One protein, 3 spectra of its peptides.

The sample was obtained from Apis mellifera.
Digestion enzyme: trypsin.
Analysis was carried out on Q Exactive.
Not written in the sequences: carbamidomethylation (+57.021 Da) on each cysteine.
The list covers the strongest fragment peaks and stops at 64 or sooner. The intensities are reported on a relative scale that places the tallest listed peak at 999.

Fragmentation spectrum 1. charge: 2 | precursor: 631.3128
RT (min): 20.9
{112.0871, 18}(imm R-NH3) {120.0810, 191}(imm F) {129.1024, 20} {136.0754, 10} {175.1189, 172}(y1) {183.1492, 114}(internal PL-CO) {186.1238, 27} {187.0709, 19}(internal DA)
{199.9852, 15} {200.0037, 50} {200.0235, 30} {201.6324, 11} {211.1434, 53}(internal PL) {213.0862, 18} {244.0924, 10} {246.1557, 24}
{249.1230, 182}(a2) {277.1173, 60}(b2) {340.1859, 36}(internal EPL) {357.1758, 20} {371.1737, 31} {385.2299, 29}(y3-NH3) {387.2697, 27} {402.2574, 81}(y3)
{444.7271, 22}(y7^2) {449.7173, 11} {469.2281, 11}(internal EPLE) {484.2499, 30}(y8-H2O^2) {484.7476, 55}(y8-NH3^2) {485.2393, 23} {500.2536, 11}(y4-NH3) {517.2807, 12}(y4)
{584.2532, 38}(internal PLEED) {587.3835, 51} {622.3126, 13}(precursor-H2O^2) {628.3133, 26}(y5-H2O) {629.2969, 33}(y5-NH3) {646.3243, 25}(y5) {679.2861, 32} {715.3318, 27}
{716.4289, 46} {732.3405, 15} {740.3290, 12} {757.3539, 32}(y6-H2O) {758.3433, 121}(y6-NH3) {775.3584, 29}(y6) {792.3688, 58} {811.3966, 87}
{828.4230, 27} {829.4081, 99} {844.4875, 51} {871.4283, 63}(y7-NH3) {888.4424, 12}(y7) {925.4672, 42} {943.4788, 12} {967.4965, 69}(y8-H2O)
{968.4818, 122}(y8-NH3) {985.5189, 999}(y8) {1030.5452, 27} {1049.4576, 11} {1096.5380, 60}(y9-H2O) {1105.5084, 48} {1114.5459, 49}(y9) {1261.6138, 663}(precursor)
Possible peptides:
#1 FEPLEEDARR 0.99

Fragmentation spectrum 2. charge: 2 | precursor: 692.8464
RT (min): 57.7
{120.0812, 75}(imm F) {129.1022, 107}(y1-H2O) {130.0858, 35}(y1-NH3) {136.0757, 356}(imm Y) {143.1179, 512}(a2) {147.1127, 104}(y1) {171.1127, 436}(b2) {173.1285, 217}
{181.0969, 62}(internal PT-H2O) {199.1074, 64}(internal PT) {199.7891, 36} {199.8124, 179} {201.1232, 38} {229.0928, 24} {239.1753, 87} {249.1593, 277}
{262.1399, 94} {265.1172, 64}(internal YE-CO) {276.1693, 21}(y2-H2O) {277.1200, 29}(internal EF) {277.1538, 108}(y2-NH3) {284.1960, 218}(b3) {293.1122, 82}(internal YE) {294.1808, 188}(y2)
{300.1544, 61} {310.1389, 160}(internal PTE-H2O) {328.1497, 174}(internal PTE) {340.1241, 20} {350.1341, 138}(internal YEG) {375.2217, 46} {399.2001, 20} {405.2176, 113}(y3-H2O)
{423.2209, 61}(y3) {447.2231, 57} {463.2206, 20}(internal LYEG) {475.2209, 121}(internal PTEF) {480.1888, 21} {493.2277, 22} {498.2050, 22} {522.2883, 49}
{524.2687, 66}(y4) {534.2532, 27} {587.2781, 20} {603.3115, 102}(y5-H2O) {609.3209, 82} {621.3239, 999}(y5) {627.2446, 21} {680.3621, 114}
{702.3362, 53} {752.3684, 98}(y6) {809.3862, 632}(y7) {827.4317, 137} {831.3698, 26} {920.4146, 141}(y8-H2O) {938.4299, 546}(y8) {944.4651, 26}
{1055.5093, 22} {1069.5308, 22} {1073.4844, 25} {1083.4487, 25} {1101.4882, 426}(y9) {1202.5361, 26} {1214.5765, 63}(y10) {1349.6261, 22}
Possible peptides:
#1 GILYEGMPTEFK 0.99

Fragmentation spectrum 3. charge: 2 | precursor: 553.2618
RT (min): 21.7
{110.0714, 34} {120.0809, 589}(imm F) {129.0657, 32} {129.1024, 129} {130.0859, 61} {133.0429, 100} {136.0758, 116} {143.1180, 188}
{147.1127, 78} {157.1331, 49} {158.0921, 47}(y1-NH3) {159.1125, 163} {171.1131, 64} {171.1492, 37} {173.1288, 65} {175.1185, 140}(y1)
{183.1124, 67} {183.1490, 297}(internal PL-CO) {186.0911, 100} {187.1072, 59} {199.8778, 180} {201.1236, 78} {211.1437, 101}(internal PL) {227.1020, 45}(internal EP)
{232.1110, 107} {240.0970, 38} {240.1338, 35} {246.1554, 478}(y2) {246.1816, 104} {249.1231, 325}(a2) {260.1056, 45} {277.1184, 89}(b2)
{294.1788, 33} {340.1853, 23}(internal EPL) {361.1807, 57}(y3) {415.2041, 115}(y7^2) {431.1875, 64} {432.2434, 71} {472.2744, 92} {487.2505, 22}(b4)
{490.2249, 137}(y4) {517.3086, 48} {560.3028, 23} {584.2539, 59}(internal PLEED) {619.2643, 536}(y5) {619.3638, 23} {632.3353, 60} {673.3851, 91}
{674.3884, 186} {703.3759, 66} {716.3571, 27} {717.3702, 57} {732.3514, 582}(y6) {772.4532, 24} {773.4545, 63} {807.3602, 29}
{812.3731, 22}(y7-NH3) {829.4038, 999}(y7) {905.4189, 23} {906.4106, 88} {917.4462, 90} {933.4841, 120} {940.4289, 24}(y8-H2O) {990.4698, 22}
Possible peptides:
#1 FEPLEEDAR 0.99
Probably co-isolated: AVCVLQGEVK, 2+, precursor 551.80. Ions: y1 (147.1127); b2 (171.1131); y2 (246.1816); y4 (432.2434); y5 (560.3028); y6 (673.3851); y7 (772.4532)

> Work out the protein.
Uncharacterized protein LOC408421 (408421, A0A7M7RBU2).

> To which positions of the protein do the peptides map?
FEPLEEDAR (73-81), FEPLEEDARR (73-82), GILYEGMPTEFK (183-194).

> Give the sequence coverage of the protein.
In residues: 22 of 401, or 5%.